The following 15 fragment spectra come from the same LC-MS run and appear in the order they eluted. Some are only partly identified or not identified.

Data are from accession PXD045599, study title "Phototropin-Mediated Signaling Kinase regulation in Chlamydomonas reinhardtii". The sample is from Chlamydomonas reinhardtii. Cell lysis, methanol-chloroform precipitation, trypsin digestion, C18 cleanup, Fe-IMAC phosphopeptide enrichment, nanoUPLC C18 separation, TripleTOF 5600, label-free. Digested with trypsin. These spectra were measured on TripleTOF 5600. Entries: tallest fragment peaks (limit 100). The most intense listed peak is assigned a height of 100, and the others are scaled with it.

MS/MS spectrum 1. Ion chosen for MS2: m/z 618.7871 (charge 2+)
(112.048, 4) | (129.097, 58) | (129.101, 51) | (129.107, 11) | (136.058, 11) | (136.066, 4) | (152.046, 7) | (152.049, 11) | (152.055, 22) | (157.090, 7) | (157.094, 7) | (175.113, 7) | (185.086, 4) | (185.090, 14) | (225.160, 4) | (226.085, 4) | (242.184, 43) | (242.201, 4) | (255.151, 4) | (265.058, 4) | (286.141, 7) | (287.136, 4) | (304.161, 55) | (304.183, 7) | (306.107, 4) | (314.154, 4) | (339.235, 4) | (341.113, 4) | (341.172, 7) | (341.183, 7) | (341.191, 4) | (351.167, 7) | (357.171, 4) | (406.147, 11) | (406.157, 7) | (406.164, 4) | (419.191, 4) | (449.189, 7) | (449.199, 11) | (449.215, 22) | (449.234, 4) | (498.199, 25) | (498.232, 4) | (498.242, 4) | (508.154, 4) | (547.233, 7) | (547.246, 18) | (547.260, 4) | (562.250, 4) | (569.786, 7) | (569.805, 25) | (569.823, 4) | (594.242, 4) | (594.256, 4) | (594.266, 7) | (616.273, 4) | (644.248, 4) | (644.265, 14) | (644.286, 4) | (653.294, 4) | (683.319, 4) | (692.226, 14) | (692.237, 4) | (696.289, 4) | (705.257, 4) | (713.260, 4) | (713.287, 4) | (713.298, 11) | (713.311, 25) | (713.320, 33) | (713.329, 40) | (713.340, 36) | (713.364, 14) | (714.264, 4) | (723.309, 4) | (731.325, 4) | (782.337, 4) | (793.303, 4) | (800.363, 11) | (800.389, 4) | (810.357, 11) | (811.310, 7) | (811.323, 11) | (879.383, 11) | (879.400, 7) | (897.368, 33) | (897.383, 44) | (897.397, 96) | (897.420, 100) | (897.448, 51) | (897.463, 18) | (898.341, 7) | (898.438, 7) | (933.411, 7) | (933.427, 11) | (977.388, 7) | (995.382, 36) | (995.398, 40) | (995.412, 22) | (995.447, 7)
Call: LKPSPS[Phospho]QDER
ID confidence: 99%
Runners-up: none found
Peak identities: 897.397 -> y8-H3PO4 | 304.161 -> y2 | 242.184 -> b2 | 995.382 -> y8 | 713.320 -> y6-H3PO4 | 498.199 -> y8++ | 569.805 -> p-H3PO4++ | 547.246 -> y4 | 449.199 -> y8-H3PO4++ | 800.363 -> b7-H2O | 406.157 -> y6++ | 811.310 -> y6 | 898.341 -> y7 | 933.411 -> b8 | 977.388 -> y8-H2O | 225.160 -> b2-NH3 | 287.136 -> y2-NH3 | 339.235 -> b3 | 357.171 -> y6-H3PO4++ | 419.191 -> y3 | 562.250 -> y9++ | 616.273 -> y5-H3PO4 | 793.303 -> y6-H2O

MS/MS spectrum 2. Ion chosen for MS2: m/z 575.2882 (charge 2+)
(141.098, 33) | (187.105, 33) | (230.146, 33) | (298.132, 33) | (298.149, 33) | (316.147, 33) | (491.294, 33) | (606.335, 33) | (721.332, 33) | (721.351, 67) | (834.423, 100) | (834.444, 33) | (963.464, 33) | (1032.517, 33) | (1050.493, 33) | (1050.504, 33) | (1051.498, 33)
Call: VSELDDDKTK
ID confidence: 90%
Runners-up: none found
Peak identities: 834.423 -> y7 | 187.105 -> b2 | 230.146 -> y2-H2O | 316.147 -> b3 | 721.332 -> y6 | 963.464 -> y8 | 1050.493 -> y9 | 1051.498 -> y9 M+1

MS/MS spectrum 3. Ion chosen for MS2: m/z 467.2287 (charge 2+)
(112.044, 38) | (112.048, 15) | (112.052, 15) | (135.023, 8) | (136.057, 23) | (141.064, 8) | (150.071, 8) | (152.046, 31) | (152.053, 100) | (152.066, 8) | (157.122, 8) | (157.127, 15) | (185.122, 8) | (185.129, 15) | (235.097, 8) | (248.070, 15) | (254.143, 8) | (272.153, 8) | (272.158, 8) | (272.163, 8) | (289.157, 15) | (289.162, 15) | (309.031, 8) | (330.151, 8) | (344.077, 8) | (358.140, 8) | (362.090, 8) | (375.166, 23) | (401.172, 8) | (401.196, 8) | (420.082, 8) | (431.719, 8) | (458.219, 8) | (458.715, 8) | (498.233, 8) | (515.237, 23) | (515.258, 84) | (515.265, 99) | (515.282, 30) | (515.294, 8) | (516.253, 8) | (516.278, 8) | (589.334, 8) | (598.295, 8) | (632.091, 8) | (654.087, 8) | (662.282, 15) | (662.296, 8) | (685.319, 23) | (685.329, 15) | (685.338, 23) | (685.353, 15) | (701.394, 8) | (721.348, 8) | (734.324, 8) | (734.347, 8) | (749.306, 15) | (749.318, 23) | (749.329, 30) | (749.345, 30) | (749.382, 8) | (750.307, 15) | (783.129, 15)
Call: ALSM[Oxidation]PENR
ID confidence: 99%
Runners-up: none found
Peak identities: 515.258 -> y4 | 749.329 -> y6 | 375.166 -> y6++ | 185.129 -> b2 | 289.162 -> y2 | 685.329 -> y6-CH4SO | 272.163 -> b3 | 401.172 -> y3-NH3 | 458.219 -> p-H2O++ | 458.715 -> p-NH3++ | 498.233 -> b5-H2O | 516.253 -> b5 | 598.295 -> y5-CH4SO | 662.296 -> y5

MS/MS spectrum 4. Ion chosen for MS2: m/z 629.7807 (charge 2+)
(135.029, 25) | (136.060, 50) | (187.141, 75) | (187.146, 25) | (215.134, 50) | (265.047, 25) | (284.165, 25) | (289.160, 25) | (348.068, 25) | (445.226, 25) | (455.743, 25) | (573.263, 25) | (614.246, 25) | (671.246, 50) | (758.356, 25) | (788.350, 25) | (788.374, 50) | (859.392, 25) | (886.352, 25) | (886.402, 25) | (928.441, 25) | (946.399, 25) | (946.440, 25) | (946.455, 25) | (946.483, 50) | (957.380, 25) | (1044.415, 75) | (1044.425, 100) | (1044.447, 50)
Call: TLSAGSAGASS[Phospho]GGR
ID confidence: 45%
Runners-up: TLSAGSAGAS[Phospho]SGGR 30%; TLSAGS[Phospho]AGASSGGR 15%
Too few site-determining ions to place the modification firmly.
Peak identities (top candidate): 1044.415 -> y12 | 671.246 -> y7 | 788.374 -> y10-H3PO4 | 187.146 -> a2 | 284.165 -> b3-H2O | 289.160 -> y3 | 573.263 -> y7-H3PO4 | 859.392 -> y11-H3PO4 | 886.352 -> y10 | 946.440 -> y12-H3PO4 | 957.380 -> y11

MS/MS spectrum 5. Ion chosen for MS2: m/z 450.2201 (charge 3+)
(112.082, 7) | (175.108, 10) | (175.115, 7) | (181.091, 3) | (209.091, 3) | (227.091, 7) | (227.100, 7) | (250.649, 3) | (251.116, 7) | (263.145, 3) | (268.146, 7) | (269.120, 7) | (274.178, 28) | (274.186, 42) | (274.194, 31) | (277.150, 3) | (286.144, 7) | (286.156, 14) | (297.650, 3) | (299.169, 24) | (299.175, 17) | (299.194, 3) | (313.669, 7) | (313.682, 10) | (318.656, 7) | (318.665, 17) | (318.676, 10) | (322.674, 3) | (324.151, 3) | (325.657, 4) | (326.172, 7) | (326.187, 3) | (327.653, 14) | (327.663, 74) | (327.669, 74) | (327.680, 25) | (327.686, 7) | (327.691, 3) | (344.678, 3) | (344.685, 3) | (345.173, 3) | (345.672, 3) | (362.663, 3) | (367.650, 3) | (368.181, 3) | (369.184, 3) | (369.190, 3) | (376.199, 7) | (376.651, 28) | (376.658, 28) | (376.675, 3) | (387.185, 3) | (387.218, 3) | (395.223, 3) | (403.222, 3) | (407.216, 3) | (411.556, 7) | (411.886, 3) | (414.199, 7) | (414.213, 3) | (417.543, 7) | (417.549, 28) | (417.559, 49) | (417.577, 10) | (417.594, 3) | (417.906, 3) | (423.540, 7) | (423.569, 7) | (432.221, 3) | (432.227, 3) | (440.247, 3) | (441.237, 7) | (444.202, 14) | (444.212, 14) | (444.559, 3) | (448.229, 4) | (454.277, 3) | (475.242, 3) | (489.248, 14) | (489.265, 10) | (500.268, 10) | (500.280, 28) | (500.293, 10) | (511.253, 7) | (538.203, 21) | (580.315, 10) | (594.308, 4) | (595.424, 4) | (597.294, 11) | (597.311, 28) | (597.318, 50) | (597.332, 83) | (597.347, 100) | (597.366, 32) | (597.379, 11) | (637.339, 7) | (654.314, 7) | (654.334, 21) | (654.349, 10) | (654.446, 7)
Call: ERERT[Phospho]PPEVR
ID confidence: 95%
Runners-up: none found
Peak identities: 597.332 -> y5 | 327.669 -> b5-H3PO4++ | 417.559 -> p-H3PO4+++ | 274.186 -> y2 | 376.658 -> b5++ | 500.280 -> y4 | 299.169 -> y5++ | 654.334 -> b5-H3PO4 | 286.156 -> b2 | 444.212 -> p-H2O+++ | 489.248 -> b8-H3PO4++ | 580.315 -> y5-NH3 | 269.120 -> b2-NH3 | 326.172 -> internal PEV | 376.199 -> b6-H3PO4++ | 250.649 -> y4++ | 277.150 -> b4-H2O++ | 324.151 -> internal PPE | 367.650 -> b5-H2O++ | 403.222 -> y3

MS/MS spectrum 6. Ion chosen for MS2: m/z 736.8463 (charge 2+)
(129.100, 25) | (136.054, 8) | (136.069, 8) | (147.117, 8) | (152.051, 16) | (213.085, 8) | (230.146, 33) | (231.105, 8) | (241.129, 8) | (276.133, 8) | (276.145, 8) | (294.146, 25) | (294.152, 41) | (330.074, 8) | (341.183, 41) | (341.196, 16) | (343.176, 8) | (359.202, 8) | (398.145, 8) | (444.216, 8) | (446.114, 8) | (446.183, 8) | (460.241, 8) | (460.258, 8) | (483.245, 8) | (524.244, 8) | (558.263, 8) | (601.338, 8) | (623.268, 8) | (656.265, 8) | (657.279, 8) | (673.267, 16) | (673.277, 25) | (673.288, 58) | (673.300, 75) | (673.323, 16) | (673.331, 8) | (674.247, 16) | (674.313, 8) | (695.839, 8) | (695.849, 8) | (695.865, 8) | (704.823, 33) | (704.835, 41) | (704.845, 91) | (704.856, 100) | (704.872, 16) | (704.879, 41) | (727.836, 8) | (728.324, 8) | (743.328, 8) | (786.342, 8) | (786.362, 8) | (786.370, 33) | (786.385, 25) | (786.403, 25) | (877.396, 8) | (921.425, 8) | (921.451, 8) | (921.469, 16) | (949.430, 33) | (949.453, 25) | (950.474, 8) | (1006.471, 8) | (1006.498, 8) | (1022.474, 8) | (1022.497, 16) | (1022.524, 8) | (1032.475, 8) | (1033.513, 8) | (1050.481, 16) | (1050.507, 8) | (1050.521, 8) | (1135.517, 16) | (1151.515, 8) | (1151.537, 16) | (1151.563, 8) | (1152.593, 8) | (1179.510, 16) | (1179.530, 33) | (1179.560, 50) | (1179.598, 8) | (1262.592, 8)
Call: TREGNDLYTEM[Oxidation]K
ID confidence: 99%
Runners-up: none found
Peak identities: 673.288 -> b6 | 704.835 -> p-CH4SO++ | 786.370 -> b7 | 949.430 -> b8 | 1179.530 -> b10 | 294.146 -> y2 | 1050.481 -> b9 | 241.129 -> b2-NH3 | 359.202 -> a3 | 444.216 -> b4 | 460.241 -> y4-CH4SO | 524.244 -> y4 | 558.263 -> b5 | 656.265 -> b6-NH3 | 727.836 -> p-H2O++ | 728.324 -> p-NH3++ | 1022.474 -> y9-CH4SO | 1032.475 -> b9-H2O | 1151.515 -> y10-CH4SO

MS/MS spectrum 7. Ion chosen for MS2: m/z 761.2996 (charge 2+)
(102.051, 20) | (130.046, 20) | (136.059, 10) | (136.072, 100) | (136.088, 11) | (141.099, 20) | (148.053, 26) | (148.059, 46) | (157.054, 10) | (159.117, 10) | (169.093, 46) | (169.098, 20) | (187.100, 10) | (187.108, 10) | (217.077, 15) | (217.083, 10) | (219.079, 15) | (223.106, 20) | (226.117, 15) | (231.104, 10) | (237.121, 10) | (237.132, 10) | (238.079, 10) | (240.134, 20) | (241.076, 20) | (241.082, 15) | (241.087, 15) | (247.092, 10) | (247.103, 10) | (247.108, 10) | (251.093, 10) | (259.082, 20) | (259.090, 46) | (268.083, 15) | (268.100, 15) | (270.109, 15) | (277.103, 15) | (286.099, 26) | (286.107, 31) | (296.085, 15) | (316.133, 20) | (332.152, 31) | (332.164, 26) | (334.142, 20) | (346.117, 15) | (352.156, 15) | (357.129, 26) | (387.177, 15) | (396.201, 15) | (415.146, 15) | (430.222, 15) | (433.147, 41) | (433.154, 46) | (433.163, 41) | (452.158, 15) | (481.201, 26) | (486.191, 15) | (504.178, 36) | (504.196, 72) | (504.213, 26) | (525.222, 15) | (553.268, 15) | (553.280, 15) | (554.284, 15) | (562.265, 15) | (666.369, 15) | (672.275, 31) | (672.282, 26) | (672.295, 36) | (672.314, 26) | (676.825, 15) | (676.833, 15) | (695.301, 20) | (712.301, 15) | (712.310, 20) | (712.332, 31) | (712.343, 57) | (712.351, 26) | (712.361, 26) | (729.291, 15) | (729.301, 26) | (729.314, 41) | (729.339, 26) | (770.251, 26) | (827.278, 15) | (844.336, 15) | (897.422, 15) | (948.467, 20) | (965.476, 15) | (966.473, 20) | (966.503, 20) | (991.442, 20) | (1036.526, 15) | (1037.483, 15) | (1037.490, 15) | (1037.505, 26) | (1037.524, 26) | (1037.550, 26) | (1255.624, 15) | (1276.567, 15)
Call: VSYTEDGPAAS[Phospho]SEE
ID confidence: 55%
Runners-up: VSYTEDGPAASS[Phospho]EE 40%
Too few site-determining ions to place the modification firmly.
Peak identities (top candidate): 504.196 -> y5-H3PO4 | 148.059 -> y1 | 259.090 -> y2-H2O | 433.154 -> y4-H3PO4 | 332.164 -> b3-H2O | 672.282 -> y7-H3PO4 | 729.301 -> y8-H3PO4 | 770.251 -> y7 | 169.098 -> b2-H2O | 240.134 -> internal PAA | 695.301 -> b6 | 991.442 -> b10 | 226.117 -> internal GPA | 270.109 -> internal DGP | 277.103 -> y2 | 712.301 -> p-H3PO4++ | 827.278 -> y8 | 844.336 -> y9-H3PO4 | 187.108 -> b2

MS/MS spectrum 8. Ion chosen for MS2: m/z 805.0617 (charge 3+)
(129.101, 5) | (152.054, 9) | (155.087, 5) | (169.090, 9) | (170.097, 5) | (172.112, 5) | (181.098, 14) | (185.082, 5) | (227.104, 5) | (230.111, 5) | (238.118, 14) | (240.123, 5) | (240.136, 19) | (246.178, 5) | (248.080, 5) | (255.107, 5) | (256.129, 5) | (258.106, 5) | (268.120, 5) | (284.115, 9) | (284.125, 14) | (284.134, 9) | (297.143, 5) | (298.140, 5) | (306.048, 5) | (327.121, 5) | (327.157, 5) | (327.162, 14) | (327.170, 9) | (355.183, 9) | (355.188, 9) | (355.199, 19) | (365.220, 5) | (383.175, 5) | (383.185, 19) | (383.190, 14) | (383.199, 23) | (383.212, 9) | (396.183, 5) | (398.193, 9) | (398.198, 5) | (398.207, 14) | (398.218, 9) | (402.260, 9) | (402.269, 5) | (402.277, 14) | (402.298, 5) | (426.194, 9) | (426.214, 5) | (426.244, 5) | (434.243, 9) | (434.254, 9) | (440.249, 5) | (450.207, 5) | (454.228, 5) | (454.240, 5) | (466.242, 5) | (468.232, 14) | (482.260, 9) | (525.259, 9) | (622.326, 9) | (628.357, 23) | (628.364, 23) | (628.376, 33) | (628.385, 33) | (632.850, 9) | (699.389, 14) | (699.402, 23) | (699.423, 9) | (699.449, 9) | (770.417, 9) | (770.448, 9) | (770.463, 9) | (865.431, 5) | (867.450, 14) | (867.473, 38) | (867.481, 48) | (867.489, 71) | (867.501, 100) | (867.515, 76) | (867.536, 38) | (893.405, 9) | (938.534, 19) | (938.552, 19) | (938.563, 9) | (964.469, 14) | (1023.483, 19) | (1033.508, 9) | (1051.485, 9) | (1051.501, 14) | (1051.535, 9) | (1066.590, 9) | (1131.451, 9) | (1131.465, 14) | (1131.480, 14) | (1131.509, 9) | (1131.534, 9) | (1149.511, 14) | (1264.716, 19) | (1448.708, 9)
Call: GGS[Phospho]AGRPAAEGASPTGAAPAAPEGVVK
ID confidence: 90%
Runners-up: none found
Peak identities: 867.489 -> y9 | 628.364 -> y6 | 699.402 -> y7 | 240.136 -> internal PAA | 938.534 -> y10 | 867.450 -> y20-NH3++ | 238.118 -> internal ASP-H2O | 284.125 -> internal PEG | 383.190 -> internal PEGV | 398.207 -> internal PTGAA | 468.232 -> b6-H3PO4 | 964.469 -> b12-H3PO4 | 1131.465 -> b13-H2O | 434.254 -> y9++ | 482.260 -> internal PEGVV | 632.850 -> y14++ | 770.448 -> y8 | 893.405 -> b21++ | 1051.485 -> b13-H3PO4 | 1066.590 -> y12 | 1448.708 -> b18-H3PO4 | 129.101 -> y1-H2O | 246.178 -> y2 | 255.107 -> b4-H3PO4 | 256.129 -> internal ASP | 298.140 -> internal APE | 402.269 -> y4

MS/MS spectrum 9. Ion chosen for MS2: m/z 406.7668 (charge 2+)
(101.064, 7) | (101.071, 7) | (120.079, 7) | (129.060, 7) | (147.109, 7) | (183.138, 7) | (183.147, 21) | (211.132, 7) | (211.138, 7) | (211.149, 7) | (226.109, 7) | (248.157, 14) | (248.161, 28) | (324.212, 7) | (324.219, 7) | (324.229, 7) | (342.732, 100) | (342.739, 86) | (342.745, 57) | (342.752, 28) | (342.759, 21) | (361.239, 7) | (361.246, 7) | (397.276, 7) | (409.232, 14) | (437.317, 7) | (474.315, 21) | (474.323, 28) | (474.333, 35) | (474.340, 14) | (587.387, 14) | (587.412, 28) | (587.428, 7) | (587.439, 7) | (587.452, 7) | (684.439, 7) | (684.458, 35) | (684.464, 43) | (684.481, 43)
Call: GAPLLITK
ID confidence: 99%
Runners-up: none found
Peak identities: 342.739 -> y6++ | 684.464 -> y6 | 474.333 -> y4 | 248.161 -> y2 | 587.412 -> y5 | 101.071 -> a2 | 324.229 -> internal PLL | 361.246 -> y3 | 437.317 -> internal PLLI

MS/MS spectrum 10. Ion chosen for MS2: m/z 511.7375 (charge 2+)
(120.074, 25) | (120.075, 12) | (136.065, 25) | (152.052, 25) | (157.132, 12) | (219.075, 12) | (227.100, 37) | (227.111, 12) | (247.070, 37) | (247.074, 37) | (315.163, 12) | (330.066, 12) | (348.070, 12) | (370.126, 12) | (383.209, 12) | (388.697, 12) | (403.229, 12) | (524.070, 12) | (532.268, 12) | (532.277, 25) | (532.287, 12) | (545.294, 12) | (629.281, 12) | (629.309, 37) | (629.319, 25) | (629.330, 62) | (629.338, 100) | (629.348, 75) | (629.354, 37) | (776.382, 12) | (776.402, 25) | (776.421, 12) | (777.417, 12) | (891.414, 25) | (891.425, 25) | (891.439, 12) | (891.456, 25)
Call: MDFPEVER
ID confidence: 99%
Runners-up: none found
Peak identities: 629.330 -> y5 | 247.074 -> b2 | 776.402 -> y6 | 891.425 -> y7 | 315.163 -> y5++ | 388.697 -> y6++ | 403.229 -> y3 | 532.268 -> y4

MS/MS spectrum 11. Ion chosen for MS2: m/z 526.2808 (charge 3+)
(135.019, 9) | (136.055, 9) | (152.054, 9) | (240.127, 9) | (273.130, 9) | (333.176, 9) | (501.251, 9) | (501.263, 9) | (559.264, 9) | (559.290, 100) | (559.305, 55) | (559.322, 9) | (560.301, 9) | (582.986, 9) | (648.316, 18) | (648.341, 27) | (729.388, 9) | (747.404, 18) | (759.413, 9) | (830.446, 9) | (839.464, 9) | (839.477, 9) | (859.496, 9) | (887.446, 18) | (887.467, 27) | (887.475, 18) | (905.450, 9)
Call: HYTVFVASIPESAR
ID confidence: 90%
Runners-up: none found
Peak identities: 559.290 -> y5 | 648.316 -> b5 | 747.404 -> b6 | 887.446 -> b8-H2O | 273.130 -> a2 | 501.251 -> b4 | 729.388 -> b6-H2O | 759.413 -> y7 | 830.446 -> y8 | 905.450 -> b8

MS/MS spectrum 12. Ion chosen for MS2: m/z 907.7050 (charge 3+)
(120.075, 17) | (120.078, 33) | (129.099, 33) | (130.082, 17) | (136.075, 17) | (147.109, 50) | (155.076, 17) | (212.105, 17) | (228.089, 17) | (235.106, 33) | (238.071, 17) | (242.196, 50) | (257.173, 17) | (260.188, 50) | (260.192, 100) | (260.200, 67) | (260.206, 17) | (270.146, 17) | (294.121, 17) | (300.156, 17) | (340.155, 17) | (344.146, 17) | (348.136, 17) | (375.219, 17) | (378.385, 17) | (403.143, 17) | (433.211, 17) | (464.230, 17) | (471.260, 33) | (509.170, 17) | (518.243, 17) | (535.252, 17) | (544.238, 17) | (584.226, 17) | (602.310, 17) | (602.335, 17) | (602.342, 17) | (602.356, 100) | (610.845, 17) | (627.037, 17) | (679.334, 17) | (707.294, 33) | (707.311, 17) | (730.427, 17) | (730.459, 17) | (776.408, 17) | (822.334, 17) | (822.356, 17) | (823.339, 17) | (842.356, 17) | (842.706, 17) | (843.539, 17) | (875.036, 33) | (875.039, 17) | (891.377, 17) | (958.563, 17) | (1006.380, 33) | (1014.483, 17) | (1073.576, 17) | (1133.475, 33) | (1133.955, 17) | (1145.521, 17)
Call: GRDASGYDS[Phospho]DDS[Phospho]DFDDLKGVADLK
ID confidence: 85%
Runners-up: something unlisted 15%
Peak identities: 602.356 -> y6 | 260.200 -> y2 | 120.078 -> immonium F | 471.260 -> y9-NH3++ | 875.036 -> p-H3PO4+++ | 1006.380 -> b10-H3PO4 | 136.075 -> immonium Y | 300.156 -> internal ADL | 344.146 -> internal DDL | 375.219 -> y3 | 544.238 -> b6 | 602.310 -> y11-NH3++ | 707.311 -> b7 | 730.459 -> y7 | 822.334 -> b8 | 823.339 -> b8 M+1 | 843.539 -> y8 | 958.563 -> y9 | 1073.576 -> y10

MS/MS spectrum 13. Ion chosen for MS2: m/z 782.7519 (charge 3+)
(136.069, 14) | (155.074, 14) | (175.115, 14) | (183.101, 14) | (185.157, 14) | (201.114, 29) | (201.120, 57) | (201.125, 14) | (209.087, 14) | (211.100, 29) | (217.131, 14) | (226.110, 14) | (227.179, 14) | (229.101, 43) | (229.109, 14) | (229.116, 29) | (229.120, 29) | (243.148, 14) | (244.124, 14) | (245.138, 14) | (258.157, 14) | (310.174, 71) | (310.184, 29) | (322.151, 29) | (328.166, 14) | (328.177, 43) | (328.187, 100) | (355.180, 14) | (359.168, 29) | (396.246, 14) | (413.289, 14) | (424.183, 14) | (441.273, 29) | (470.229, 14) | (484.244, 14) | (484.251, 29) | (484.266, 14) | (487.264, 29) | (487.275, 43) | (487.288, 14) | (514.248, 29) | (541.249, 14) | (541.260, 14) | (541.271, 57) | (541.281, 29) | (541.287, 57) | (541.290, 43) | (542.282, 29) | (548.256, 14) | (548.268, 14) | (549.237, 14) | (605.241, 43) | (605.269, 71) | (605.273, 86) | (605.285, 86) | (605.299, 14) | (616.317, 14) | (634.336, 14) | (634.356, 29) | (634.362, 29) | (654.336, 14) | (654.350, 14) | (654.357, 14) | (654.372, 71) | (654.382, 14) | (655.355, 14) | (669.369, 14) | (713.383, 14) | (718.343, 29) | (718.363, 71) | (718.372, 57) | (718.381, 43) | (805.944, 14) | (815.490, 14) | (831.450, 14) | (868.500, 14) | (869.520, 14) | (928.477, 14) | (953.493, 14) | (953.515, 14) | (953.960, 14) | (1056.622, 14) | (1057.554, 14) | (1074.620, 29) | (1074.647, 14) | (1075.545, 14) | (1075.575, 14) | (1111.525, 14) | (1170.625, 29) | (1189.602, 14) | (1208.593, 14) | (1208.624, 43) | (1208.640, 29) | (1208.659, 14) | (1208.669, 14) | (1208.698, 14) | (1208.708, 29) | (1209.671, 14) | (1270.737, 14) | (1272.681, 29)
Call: EVVLPFNKFPGADTLLGPEM[Oxidation]R
ID confidence: 90%
Runners-up: none found
Peak identities: 328.187 -> b3 | 310.174 -> b3-H2O | 605.269 -> y5 | 718.363 -> y6 | 229.120 -> b2 | 322.151 -> y2 | 441.273 -> b4 | 541.281 -> y5-CH4SO | 1074.620 -> b9 | 1208.640 -> y12-CH4SO | 201.125 -> a2 | 258.157 -> y2-CH4SO | 548.256 -> y4 | 805.944 -> b15-H2O++ | 831.450 -> y7 | 868.500 -> y8-CH4SO | 953.493 -> y17++ | 1057.554 -> b9-NH3

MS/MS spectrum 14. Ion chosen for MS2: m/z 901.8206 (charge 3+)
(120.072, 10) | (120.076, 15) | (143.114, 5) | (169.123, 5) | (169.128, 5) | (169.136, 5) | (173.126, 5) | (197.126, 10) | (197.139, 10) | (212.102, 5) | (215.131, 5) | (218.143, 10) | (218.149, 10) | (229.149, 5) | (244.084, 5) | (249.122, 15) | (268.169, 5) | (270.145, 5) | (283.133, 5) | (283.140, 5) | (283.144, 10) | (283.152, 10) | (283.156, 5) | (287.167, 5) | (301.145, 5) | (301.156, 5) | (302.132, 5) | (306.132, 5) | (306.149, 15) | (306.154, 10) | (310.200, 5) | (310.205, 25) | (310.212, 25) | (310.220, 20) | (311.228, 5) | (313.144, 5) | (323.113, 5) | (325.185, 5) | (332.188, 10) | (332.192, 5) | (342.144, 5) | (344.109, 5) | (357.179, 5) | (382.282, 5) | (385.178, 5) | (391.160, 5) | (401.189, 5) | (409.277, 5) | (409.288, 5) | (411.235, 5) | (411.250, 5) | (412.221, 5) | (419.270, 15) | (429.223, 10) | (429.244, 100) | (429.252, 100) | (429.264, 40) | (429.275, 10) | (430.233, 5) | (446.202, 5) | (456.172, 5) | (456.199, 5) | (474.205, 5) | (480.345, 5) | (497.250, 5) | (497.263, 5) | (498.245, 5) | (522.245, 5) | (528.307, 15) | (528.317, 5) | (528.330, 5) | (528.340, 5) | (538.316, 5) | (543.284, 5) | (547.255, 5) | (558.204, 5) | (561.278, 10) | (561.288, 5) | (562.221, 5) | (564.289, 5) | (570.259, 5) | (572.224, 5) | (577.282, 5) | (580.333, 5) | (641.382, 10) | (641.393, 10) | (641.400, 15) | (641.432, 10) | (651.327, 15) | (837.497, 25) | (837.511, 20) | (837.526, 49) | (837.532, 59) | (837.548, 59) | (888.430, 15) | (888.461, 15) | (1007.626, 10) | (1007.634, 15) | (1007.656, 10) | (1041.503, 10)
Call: ITAM[Oxidation]GANNVGINEFTFGIPVLVPNAK
ID confidence: 90%
Runners-up: none found
Peak identities: 429.244 -> y4 | 837.526 -> y8 | 310.212 -> internal IPV | 306.149 -> internal TFG | 419.270 -> y8++ | 641.400 -> y6 | 888.430 -> b9 | 197.126 -> b2-H2O | 218.149 -> y2 | 561.278 -> b6 | 1007.626 -> y10 | 1041.503 -> b11-NH3 | 268.169 -> b3-H2O | 283.140 -> internal PNA | 332.192 -> y3 | 357.179 -> internal INE | 391.160 -> internal NEF | 411.235 -> y4-H2O | 412.221 -> y4-NH3 | 528.317 -> y5

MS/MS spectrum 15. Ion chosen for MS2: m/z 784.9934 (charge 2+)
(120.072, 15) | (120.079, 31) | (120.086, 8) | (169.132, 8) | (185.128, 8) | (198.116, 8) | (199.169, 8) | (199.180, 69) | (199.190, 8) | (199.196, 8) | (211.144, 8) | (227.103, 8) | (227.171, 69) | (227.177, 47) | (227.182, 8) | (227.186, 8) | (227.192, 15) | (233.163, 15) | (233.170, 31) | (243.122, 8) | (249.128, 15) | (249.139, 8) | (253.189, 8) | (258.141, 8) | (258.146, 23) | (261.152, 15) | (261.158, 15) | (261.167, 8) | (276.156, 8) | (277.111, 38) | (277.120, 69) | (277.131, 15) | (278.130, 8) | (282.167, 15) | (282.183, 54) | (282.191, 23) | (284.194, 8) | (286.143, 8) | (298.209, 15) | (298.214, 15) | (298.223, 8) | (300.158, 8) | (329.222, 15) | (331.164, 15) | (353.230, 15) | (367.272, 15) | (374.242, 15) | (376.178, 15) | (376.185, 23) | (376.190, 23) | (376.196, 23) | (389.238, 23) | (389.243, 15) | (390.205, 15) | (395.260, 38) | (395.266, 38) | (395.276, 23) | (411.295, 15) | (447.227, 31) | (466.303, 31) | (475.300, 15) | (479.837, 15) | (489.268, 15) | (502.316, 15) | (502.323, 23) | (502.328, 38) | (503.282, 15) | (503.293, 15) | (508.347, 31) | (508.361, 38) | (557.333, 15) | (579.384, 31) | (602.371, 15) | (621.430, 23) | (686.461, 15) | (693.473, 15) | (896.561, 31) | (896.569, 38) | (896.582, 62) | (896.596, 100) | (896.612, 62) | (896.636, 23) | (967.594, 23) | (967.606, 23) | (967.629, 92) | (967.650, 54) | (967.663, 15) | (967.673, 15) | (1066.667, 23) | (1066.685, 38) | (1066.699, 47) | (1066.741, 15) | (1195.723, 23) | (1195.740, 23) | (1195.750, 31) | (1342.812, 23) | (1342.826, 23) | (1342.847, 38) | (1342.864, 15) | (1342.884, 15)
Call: ILFEVAPLALLIEK
ID confidence: 99%
Runners-up: none found
Peak identities: 967.629 -> y9 | 199.180 -> a2 | 896.582 -> y8 | 282.183 -> internal APL | 227.177 -> b2 | 395.266 -> internal PLAL | 1066.685 -> y10 | 120.079 -> immonium F | 508.347 -> internal PLALL | 258.146 -> y2-H2O | 376.185 -> internal FEV | 389.238 -> y3 | 502.323 -> y4 | 621.430 -> internal PLALLI | 1195.723 -> y11 | 1342.812 -> y12 | 298.214 -> internal LAL | 374.242 -> b3 | 411.295 -> internal LALL | 475.300 -> y9-H2O++ | 489.268 -> internal LFEV | 503.282 -> b4 | 276.156 -> y2